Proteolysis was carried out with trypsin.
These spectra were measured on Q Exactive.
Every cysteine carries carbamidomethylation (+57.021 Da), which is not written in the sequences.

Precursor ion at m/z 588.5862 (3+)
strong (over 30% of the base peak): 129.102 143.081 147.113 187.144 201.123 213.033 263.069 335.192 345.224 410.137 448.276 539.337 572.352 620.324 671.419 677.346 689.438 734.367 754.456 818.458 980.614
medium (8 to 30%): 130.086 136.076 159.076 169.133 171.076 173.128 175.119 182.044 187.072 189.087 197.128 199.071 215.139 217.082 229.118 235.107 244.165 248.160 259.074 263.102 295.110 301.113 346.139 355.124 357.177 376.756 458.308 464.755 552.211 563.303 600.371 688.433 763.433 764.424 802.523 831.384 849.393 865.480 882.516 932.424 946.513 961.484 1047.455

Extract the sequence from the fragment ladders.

The precursor is at m/z 588.5862, its charge is 3+, and its neutral mass is 1762.737 Da.

y-ion ladder, read starting at the C-terminus, from H2O plus a proton (19.018):
y1 147.113: +128.095 = K
y2 248.160: +101.047 = T
y3 335.192: +87.032 = S
y4 448.276: +113.084 = L/I
y5 563.303: +115.027 = D
y6 620.324: +57.021 = G
y7 677.346: +57.022 = G
y8 734.367: +57.021 = G
y9 849.393: +115.026 = D
Difference between MH+ and the last y ion: 914.35 = a gap, not read here

Reading from the N-terminal end, the b series starts at a proton (1.007):
b2 143.081: +142.074 = tentatively A + A
b(n) 552.211: +409.130 = a gap, not read here

From b 552.211, y 849.393 and the neutral mass: 363.15 = a gap, not read here

Partial sequence: (142.074 Da)(409.130 Da)(363.15 Da)DGGGDLSTK. L stands for leucine or isoleucine, which have the same mass.

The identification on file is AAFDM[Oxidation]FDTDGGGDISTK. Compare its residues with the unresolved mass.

The gap of 142.074 is AA, calculated 142.074.
The gap of 409.130 is FDM[Oxidation], calculated 409.131.
The gap of 363.15 is FDT, calculated 363.143.
Peptide mass: 1762.736 Da (calculated).

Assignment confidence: 99%
Explained peaks:
y1 +K: 147.113
y2 +T: 248.160
y3 +S: 335.192
y4 +I: 448.276
y5 +D: 563.303
y6 +G: 620.324
y7 +G: 677.346
y8 +G: 734.367
y9 +D: 849.393
b2 +AA: 143.081
b5 +FDM[Oxidation]: 552.211
y1-H2O: 129.102
y1-NH3: 130.086
y9-H2O: 831.384
y10-H2O: 932.424
y11-H2O: 1047.455
internal-FDM[Oxidation]: 410.137